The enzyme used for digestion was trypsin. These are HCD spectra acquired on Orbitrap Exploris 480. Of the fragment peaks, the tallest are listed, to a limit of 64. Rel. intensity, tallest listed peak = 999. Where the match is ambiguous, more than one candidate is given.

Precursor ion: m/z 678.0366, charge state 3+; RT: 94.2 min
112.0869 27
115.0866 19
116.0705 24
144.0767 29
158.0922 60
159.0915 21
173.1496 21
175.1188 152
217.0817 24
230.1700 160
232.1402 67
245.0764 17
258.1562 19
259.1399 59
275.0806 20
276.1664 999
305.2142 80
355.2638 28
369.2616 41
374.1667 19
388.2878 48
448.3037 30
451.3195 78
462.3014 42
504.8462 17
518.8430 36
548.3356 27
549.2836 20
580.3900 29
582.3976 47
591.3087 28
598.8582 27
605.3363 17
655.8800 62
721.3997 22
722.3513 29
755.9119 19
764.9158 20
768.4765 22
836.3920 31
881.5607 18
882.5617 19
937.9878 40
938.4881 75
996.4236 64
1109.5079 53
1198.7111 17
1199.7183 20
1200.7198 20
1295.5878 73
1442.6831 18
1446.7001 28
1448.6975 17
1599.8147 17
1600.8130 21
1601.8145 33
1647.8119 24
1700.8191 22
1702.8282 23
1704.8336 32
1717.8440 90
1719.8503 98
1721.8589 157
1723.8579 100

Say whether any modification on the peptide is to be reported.
Yes, record a TMTpro tag on the N-terminus, a TMTpro tag on K1 and carbamidomethylation on C4.

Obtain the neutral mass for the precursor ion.
Take the m/z, subtract 1.00728, multiply what remains by 3, and you get 2031.088 Da.

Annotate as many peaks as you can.
112.0869: R-NH3 immonium, 158.0922: y1-NH3, 159.0915: W immonium, 175.1188: y1, 217.0817: internal DT, 258.1562: y2-H2O, 259.1399: y2-NH3, 275.0806: internal C(+57.02)N, 276.1664: y2, 305.2142: tag ion, 369.2616: b1²⁺, 374.1667: y3-NH3, 462.3014: b2²⁺, 518.8430: b3²⁺, 591.3087: y5, 598.8582: b4²⁺, 655.8800: b5²⁺, 721.3997: b6²⁺, 722.3513: y6, 755.9119: b7-H2O²⁺, 764.9158: b7²⁺, 836.3920: y7, 996.4236: y8, 1109.5079: y9, 1295.5878: y10

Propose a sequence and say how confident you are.
1. (+304.21)-K(+304.21)WLC(+57.02)NMSIDTR, 99%

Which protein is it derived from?
Protein unc-45 homolog B (UNC45B, Q8IWX7), residues 516 to 526.

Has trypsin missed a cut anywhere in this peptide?
1 missed, following K1.

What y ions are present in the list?
y1, y2, y5, y6, y7, y8, y9 and y10.